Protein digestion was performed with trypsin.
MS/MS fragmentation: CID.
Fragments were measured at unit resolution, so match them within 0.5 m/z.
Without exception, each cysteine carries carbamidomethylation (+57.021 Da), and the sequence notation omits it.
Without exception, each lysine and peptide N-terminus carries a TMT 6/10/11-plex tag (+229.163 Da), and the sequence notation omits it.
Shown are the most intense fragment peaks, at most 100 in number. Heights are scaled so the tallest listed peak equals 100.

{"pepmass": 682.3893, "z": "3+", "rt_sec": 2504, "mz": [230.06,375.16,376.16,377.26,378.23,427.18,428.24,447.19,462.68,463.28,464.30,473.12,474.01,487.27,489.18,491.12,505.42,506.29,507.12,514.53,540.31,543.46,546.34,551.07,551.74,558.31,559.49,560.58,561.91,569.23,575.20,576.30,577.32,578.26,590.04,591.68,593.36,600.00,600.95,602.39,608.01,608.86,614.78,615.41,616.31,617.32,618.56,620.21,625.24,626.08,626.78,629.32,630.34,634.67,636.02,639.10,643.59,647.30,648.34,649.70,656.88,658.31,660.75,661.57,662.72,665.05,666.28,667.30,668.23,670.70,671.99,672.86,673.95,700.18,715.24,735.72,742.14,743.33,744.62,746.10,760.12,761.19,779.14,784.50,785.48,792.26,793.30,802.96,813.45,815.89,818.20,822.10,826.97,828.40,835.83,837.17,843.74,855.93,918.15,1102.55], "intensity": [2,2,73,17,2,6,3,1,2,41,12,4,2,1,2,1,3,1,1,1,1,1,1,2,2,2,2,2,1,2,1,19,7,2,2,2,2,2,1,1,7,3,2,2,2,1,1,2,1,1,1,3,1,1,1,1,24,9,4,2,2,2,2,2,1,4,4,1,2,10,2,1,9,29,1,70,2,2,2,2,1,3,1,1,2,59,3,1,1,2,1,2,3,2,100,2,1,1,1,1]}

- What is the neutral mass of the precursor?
  Subtract 1.00728 from the m/z and multiply the result by 3: 2044.146 Da.

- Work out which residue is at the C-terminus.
  It is lysine (K).

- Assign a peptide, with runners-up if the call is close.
  QEQEDLELAIALSK (99%)

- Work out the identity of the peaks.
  [(376.16, "y1"), (377.26, "y1+i"), (463.28, "y2"), (464.30, "y2+i"), (558.31, "y3-H2O"), (576.30, "y3"), (577.32, "y3+i"), (608.01, "b8²⁺"), (615.41, "b3"), (629.32, "y4-H2O"), (630.34, "y4-H2O+i"), (643.59, "b9²⁺"), (647.30, "y4"), (648.34, "y4+i"), (700.18, "b10²⁺"), (735.72, "b11²⁺"), (792.26, "b12²⁺"), (835.83, "b13²⁺")]

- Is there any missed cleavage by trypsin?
  Count: 0.